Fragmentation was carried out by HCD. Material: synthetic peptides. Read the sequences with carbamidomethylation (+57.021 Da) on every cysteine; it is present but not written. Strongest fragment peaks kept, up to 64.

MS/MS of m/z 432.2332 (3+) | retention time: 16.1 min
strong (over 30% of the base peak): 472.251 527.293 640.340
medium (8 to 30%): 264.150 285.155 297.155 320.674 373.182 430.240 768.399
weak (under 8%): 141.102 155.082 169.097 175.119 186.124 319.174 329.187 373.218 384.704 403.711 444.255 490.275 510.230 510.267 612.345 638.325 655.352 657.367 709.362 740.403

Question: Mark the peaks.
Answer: 175.119 y1 +R, 373.218 y3 +PT, 430.240 y4 +G, 527.293 y5 +P, 264.150 y5 2+, 655.352 y6 +Q, 373.182 b3 +RTD, 472.251 b4 +V, 285.155 b5 2+ +P, 640.340 b6 +A, 320.674 b6 2+, 768.399 b7 +Q, 384.704 b7 2+, 510.267 b10 2+ +PGP, 638.325 y6-NH3, 319.174 y6-H2O 2+, 709.362 y7-NH3, 403.711 y8-NH3 2+, 444.255 a4, 612.345 a6, 740.403 a7, 141.102 int. PA-CO, 155.082 int. PG, 169.097 int. PA, 297.155 int. PAQ

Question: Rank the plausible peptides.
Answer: RTDVPAQPGPTR [very strong]

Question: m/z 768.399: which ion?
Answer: m/z 768.399 corresponds to b7, i.e. the first 7 residues (RTDVPAQ), charge 1+.